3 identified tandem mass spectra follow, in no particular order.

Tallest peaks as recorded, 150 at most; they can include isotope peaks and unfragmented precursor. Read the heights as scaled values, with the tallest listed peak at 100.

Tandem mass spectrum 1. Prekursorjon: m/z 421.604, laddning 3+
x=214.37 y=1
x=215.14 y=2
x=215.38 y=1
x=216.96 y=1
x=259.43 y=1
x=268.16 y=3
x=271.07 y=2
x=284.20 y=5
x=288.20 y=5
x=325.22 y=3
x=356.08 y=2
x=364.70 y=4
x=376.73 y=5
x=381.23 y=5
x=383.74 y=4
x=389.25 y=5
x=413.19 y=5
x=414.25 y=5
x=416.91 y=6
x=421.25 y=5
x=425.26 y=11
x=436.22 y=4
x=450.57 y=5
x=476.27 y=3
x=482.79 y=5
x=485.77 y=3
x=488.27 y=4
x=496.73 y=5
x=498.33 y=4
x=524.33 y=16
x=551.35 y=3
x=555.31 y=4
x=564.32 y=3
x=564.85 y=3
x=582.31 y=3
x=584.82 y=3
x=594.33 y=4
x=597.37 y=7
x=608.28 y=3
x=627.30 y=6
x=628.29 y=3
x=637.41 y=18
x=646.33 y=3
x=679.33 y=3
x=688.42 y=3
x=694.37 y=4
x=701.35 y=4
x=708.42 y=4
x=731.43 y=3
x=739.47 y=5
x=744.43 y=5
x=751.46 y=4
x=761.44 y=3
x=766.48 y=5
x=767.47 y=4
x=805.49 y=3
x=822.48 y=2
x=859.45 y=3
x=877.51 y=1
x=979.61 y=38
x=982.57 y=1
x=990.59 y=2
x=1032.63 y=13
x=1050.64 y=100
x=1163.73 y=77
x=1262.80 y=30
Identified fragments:
288.20 y2
425.26 y3
524.33 y4
637.41 y5
979.61 y7
1050.64 y8
1163.73 y9
284.20 b3
498.33 b4
739.47 b6
1262.80 p
Likeliest peptide: VLAK[hydroxyisobutyryl]QLVHLR [highly likely, 90%]

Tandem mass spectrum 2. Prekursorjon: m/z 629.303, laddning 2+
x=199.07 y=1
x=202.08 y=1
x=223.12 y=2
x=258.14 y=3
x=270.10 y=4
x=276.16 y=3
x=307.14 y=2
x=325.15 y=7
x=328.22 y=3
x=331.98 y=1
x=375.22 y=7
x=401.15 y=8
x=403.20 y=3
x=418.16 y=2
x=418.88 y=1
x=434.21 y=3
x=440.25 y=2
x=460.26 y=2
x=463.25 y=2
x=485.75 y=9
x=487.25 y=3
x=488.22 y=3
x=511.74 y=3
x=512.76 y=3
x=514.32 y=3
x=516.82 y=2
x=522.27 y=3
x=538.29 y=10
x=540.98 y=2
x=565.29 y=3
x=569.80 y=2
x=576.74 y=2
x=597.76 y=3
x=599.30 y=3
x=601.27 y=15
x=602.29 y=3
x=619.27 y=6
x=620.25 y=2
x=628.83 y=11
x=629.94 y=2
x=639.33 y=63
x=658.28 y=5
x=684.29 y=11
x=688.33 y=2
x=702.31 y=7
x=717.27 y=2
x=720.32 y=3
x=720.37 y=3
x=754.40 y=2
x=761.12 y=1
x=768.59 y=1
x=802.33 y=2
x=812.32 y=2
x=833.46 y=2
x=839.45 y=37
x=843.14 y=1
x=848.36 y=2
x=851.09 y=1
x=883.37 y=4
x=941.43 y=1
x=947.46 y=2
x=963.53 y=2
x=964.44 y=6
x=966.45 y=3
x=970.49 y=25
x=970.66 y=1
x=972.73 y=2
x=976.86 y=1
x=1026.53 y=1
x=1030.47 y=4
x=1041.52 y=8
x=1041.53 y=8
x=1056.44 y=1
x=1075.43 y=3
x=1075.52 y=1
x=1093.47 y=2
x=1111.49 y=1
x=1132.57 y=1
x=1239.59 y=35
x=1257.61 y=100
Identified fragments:
276.16 y2
375.22 y3
538.29 y4
639.33 y5
839.45 y6
970.49 y7
485.75 y7^2
1041.53 y8
619.27 b5
720.32 b6
883.37 b7
1111.49 b9
258.14 y2-H2O
512.76 y8-NH3^2
199.07 b2-H2O
270.10 b3-H2O
401.15 b4-H2O
601.27 b5-H2O
702.31 b6-H2O
964.44 b8-H2O
1093.47 b9-H2O
1257.61 p
403.20 internal AMK[Lactyl]
Likeliest peptide: ESAMK[Lactyl]TYVEK [highly likely, 90%]

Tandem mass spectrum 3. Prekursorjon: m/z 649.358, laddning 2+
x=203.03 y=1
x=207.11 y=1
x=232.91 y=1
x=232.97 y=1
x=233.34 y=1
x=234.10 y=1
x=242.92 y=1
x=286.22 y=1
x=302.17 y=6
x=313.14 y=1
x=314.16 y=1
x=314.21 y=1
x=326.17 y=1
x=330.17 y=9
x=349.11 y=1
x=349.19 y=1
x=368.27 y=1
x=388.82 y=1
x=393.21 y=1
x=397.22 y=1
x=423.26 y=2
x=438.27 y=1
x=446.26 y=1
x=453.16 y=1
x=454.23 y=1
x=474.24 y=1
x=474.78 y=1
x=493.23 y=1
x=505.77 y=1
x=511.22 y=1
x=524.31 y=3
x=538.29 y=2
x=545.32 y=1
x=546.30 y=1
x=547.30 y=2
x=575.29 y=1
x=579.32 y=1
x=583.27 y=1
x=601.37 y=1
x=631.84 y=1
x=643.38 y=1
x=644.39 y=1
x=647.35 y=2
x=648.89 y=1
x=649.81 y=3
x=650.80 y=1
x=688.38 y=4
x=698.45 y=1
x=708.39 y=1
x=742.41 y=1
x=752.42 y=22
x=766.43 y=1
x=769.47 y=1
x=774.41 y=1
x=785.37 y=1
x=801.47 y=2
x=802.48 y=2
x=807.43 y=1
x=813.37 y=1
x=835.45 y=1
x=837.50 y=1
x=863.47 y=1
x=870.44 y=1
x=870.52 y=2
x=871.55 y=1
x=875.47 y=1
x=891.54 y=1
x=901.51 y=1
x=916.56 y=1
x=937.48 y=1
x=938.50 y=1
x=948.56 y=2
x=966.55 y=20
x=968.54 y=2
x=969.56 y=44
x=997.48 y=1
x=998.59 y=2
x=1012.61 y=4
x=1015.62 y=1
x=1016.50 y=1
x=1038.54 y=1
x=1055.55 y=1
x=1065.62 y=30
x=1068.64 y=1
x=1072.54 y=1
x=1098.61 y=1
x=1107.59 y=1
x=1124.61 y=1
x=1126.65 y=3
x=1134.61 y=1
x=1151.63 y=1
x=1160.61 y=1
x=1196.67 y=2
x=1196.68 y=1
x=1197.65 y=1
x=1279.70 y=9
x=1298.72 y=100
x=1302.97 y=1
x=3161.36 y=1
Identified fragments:
423.26 y3
538.29 y4
752.42 y6
966.55 y7
1065.62 y8
1196.67 y9
546.30 b4
647.35 b5
875.47 b7
1038.54 b8
1151.63 b9
948.56 y7-H2O
474.78 y7-H2O^2
524.31 y8-H2O^2
314.16 b3-H2O
742.41 b6-H2O
330.17 internal TLD
Likeliest peptide: TMVK[hydroxyisobutyryl]TLDYIK [highly likely, 90%]

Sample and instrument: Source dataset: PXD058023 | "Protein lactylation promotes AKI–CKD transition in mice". Source species: Mus musculus. Proteolytic enzyme: trypsin. Mass spectrometer used: timsTOF Pro. Fragments with a clear isotope pattern were recalculated as singly charged ions.